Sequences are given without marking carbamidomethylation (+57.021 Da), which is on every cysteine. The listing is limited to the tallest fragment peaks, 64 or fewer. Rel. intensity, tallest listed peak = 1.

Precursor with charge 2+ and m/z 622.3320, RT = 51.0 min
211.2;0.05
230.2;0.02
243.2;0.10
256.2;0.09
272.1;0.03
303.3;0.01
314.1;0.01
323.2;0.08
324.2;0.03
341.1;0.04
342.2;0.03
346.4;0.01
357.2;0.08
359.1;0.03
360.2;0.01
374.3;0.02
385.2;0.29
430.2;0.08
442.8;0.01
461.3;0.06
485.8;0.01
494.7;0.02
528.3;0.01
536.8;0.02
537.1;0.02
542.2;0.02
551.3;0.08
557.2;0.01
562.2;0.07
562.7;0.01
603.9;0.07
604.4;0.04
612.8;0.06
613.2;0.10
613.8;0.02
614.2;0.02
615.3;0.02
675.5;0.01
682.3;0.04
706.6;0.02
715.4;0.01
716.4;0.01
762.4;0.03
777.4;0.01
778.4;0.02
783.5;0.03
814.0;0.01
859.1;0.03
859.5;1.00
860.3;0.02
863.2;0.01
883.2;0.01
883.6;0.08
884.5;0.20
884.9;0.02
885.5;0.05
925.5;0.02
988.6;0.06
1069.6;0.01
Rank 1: AALEPSLTSAQR (99%)
PTMs: none
Calculated mass: 1242.6568 Da
Precursor mass error: -5.9 ppm
Share of listed intensity explained: 61%
Bond coverage: 7 of 11
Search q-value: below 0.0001
Source protein: RGS domain-containing protein (AB1Y20_011006, A0AB34ILD9)
Peak assignments: 374.3 -> y3 +AQR | 461.3 -> y4 +S | 562.2 -> y5 +T | 762.4 -> y7 +SL | 859.5 -> y8 +P | 430.2 -> y8++ | 988.6 -> y9 +E | 494.7 -> y9++ | 256.2 -> b3 +AAL | 385.2 -> b4 +E | 682.3 -> b7 +PSL | 783.5 -> b8 +T | 1069.6 -> b11 +SAQ | 357.2 -> a4 or y3-NH3 | 551.3 -> b6-H2O or y10++ | 613.2 -> precursor-H2O++

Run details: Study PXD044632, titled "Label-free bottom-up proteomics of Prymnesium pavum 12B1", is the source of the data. The sample analysed here came from Prymnesium parvum. Experimental condition: strain: 12B1; material: lyophilized cell pellet; extract: tryptic peptides (urea/SDS lysate). Enzyme: trypsin. Peptides were fragmented with CID and the spectra were recorded on Orbitrap Fusion. Fragments were measured at unit resolution, so match them within 0.5 m/z.